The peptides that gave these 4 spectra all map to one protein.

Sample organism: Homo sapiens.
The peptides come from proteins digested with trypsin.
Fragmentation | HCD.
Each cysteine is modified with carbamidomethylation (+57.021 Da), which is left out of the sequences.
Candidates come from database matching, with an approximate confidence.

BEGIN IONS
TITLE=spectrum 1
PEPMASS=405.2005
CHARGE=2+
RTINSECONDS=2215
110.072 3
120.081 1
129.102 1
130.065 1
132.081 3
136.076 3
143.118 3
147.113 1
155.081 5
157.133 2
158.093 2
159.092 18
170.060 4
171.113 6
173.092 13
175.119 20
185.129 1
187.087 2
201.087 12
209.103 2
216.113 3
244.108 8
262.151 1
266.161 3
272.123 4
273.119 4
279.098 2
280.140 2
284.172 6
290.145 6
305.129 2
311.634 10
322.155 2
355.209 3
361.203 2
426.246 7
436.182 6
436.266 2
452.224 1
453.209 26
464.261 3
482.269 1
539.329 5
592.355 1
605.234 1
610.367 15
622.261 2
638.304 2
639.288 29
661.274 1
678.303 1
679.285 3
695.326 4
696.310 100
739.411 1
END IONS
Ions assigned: [(175.119, "y_1 +R"), (290.145, "y_2 +N[+0.9840]"), (453.209, "y_3 +Y"), (639.288, "y_4 +W"), (696.310, "y_5 +G"), (171.113, "b_2 +IG"), (158.093, "y_1-NH3"), (273.119, "y_2-NH3"), (436.182, "y_3-NH3"), (622.261, "y_4-NH3"), (311.634, "y_4-NH3++"), (679.285, "y_5-NH3"), (143.118, "a_2"), (216.113, "internal-GW-CO"), (244.108, "internal-GW"), (279.098, "internal-YN[+0.9840]"), (136.076, "imm Y"), (159.092, "imm W")]
Candidate sequences: {"IGWYN[+0.9840]R": 0.99}

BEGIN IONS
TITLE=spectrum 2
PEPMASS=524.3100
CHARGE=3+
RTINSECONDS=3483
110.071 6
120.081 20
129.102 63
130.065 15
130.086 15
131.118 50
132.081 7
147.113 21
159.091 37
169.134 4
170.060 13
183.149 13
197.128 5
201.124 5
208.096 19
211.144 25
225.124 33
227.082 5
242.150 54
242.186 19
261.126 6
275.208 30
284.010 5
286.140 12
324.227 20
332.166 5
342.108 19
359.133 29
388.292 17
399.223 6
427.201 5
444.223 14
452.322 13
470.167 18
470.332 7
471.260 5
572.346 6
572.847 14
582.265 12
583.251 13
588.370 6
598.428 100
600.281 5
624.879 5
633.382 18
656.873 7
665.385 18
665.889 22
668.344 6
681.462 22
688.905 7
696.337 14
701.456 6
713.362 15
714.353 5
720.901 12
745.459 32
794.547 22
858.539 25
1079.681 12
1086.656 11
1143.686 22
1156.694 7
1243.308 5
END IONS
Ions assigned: [(147.113, "y_1 +K"), (275.208, "y_2 +K"), (388.292, "y_3 +L"), (598.428, "y_5 +PL"), (745.459, "y_6 +M[+15.9949]"), (858.539, "y_7 +L"), (1086.656, "y_9 +DI"), (1143.686, "y_10 +G"), (572.346, "y_10++"), (665.385, "y_11++ +W"), (242.150, "b_2 +LQ"), (600.281, "b_5 +WGD"), (713.362, "b_6 +I"), (129.102, "y_1-H2O"), (130.086, "y_1-NH3"), (681.462, "y_6-CH4SO"), (794.547, "y_7-CH4SO"), (1079.681, "y_10-CH4SO"), (633.382, "y_11-CH4SO++"), (656.873, "y_11-NH3++"), (720.901, "y_12-NH3++"), (225.124, "b_2-NH3"), (582.265, "b_5-H2O"), (583.251, "b_5-NH3"), (696.337, "b_6-NH3"), (183.149, "internal-PL-CO"), (211.144, "internal-PL"), (242.186, "internal-LK"), (261.126, "internal-LM[+15.9949]"), (286.140, "internal-GDI"), (324.227, "internal-PLL"), (359.133, "internal-WGD"), (399.223, "internal-GDIL"), (452.322, "internal-PLLK"), (159.091, "imm W"), (665.889, "y_11++ M+1")]
Candidate sequences: {"LQWGDILM[+15.9949]PLLKK": 0.90}

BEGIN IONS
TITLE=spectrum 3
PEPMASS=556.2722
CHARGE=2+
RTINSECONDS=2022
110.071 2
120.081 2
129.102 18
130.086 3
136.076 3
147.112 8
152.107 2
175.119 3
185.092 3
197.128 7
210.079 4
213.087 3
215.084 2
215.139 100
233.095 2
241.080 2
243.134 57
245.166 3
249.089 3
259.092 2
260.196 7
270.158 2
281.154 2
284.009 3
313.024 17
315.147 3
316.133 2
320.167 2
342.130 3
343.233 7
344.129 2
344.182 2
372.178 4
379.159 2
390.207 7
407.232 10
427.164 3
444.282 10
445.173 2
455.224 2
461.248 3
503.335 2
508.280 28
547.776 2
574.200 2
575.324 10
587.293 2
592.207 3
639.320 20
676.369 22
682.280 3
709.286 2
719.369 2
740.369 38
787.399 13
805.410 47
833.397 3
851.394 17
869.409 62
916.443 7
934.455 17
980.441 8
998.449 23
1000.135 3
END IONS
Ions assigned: [(147.112, "y_1 +K"), (260.196, "y_2 +L"), (407.232, "y_3 +M[+15.9949]"), (508.280, "y_4 +T"), (639.320, "y_5 +M"), (320.167, "y_5++"), (740.369, "y_6 +T"), (869.409, "y_7 +E"), (998.449, "y_8 +E"), (243.134, "b_2 +LE"), (372.178, "b_3 +E"), (129.102, "y_1-H2O"), (130.086, "y_1-NH3"), (343.233, "y_3-CH4SO"), (390.207, "y_3-NH3"), (444.282, "y_4-CH4SO"), (575.324, "y_5-CH4SO"), (676.369, "y_6-CH4SO"), (805.410, "y_7-CH4SO"), (851.394, "y_7-H2O"), (934.455, "y_8-CH4SO"), (980.441, "y_8-H2O"), (215.139, "a_2"), (344.182, "a_3"), (215.084, "internal-TM-H2O"), (233.095, "internal-TM"), (241.080, "internal-EE-H2O"), (249.089, "internal-TM[+15.9949]"), (259.092, "internal-EE")]
Candidate sequences: {"LEETMTM[+15.9949]LK": 0.99}

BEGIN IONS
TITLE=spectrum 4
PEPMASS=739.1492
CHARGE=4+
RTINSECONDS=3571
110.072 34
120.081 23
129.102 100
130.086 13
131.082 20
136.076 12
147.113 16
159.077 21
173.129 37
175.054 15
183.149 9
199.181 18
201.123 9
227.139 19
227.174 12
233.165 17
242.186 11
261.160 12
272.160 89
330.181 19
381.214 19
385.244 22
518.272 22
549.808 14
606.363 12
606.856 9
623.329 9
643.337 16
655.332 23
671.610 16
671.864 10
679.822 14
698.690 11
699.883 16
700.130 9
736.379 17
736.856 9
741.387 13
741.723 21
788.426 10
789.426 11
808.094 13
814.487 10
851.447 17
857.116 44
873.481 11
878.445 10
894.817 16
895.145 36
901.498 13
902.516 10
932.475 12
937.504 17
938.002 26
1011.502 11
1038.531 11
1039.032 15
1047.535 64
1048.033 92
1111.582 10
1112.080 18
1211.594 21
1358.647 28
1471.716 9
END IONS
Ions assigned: [(147.113, "y_1 +K"), (381.214, "y_3 +SF"), (518.272, "y_4 +H"), (655.332, "y_5 +H"), (1011.502, "y_8 +DQL"), (1358.647, "y_11 +FAE"), (679.822, "y_11++"), (1047.535, "y_17++"), (698.690, "y_17+++"), (1111.582, "y_18++ +K"), (741.387, "y_18+++"), (808.094, "y_20+++ +SI"), (857.116, "y_21+++ +F"), (894.817, "y_22+++ +I"), (159.077, "b_2 +SA"), (272.160, "b_3 +I"), (385.244, "b_4 +I"), (129.102, "y_1-H2O"), (130.086, "y_1-NH3"), (1038.531, "y_17-H2O++"), (131.082, "a_2"), (173.129, "internal-SI-CO"), (199.181, "internal-II-CO"), (201.123, "internal-SI"), (227.174, "internal-II"), (233.165, "internal-IF-CO"), (242.186, "internal-IK"), (261.160, "internal-IF"), (623.329, "internal-PLQFH"), (110.072, "imm H"), (120.081, "imm F"), (741.723, "y_18+++ M+1"), (895.145, "y_22+++ M+1"), (1039.032, "y_17-H2O++ M+1"), (1048.033, "y_17++ M+1"), (1112.080, "y_18++ M+1")]
Candidate sequences: {"SAIIFSIKPLQFHIFAEDQLHHSFK": 0.99}

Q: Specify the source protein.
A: Glucoside xylosyltransferase 1 (GXYLT1, Q4G148).

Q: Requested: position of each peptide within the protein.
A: LEETMTMLK (127-135), SAIIFSIKPLQFHIFAEDQLHHSFK (136-160), IGWYNR (253-258), LQWGDILMPLLKK (296-308).

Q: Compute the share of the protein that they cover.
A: 53 of 440 residues, which is 12%.